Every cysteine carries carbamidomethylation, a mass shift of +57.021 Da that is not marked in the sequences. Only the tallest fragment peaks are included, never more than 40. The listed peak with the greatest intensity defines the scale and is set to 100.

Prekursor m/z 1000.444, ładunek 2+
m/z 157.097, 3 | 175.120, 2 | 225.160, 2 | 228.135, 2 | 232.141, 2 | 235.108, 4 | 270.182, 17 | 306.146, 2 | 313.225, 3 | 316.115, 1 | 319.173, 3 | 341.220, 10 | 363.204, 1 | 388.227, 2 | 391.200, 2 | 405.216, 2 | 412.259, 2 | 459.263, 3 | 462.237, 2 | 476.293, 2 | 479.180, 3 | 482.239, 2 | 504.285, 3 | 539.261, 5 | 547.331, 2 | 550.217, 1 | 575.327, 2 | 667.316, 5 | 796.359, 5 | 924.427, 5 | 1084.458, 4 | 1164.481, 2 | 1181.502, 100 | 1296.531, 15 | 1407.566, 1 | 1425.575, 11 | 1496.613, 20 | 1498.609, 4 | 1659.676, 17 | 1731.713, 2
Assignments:
157.097	b2
175.120	y1
232.141	y2
235.108	AY internal
270.182	b3
306.146	AYA internal
313.225	a4
316.115	AED internal
319.173	y3
341.220	b4
479.180	YAED internal
482.239	y4
504.285	b5
539.261	y5
575.327	b6
667.316	y6
796.359	y7
924.427	y9
1084.458	y10
1164.481	y11-NH3
1181.502	y11
1296.531	y12
1407.566	y13-H2O
1425.575	y13
1496.613	y14
1659.676	y15
Candidate: GVLAYAEDPCGAEQGYSGR
Posterior probability: 99%
PTMs: only the fixed ones; Theoretical neutral mass: 1998.8742 Da; Bond coverage: 16 of 18; Protein: Glucarate dehydratase (gudD, A0A7H8UDS5); Location: 253-271; Taxon: Enterobacter cloacae; Measured neutral mass: 1998.873 Da; Residues whose order the peaks leave open: G1-V2, G11-A12

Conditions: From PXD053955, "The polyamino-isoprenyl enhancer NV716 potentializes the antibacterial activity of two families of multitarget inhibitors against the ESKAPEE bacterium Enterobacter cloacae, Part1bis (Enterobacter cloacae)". Sample source (organism): Enterobacter cloacae. Cleavage enzyme: trypsin. The instrument in this experiment was Q Exactive Plus. Where isotope peaks gave a fragment's charge, it was converted to its singly charged m/z.